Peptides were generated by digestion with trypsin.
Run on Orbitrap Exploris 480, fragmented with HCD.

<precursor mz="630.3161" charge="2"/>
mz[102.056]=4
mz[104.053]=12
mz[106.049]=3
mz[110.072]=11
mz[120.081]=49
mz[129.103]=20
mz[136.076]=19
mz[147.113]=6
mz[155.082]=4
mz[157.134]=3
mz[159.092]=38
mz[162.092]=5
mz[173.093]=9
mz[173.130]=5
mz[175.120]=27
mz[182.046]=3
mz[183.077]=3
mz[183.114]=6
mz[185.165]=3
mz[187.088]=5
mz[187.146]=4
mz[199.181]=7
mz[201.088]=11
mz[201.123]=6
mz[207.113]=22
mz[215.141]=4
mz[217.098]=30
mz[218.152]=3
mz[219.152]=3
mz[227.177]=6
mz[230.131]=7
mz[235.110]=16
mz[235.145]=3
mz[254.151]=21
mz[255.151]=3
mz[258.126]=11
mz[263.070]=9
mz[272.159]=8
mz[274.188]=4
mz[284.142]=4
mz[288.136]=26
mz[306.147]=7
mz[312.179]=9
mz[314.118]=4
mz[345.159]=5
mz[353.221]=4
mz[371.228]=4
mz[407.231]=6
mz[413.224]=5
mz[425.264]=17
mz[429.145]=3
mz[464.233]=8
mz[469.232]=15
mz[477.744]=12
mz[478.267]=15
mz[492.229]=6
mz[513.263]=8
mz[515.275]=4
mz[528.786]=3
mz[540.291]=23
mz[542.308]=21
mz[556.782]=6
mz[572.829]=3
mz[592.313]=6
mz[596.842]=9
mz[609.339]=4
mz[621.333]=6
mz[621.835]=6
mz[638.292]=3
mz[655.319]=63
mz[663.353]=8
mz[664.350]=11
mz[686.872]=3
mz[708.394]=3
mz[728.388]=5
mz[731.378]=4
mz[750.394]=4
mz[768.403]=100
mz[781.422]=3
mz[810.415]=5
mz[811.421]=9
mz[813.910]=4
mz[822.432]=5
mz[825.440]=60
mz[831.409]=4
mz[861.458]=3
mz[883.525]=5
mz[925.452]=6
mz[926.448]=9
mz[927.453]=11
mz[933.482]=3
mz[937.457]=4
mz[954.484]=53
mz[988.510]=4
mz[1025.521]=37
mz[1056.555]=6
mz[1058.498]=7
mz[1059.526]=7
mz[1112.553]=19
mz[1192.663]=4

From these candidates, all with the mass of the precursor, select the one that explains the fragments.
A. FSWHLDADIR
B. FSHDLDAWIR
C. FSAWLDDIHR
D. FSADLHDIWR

Candidate C, FSAWLDDIHR. Match counts for b and y ions: 6 for A, 6 for B, 15 for C and 9 for D.

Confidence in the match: near certain
Annotated peaks: 110.072 [Imm-H]; 120.081 [Imm-F]; 159.092 [Imm-W]; 175.120 [y1]; 207.113 [a2]; 217.098 [b2-H2O]; 230.131 [internal-AW-CO]; 235.110 [b2]; 258.126 [internal-AW]; 288.136 [b3-H2O]; 306.147 [b3]; 312.179 [y2]; 345.159 [internal-SAW]; 425.264 [y3]; 464.233 [a4]; 469.232 [y7-NH3^2]; 477.744 [y7^2]; 492.229 [b4]; 513.263 [y8^2]; 540.291 [y4]; 556.782 [y9^2]; 638.292 [y5-NH3]; 655.319 [y5]; 750.394 [y6-H2O]; 768.403 [y6]; 937.457 [y7-NH3]; 954.484 [y7]; 1025.521 [y8]; 1112.553 [y9]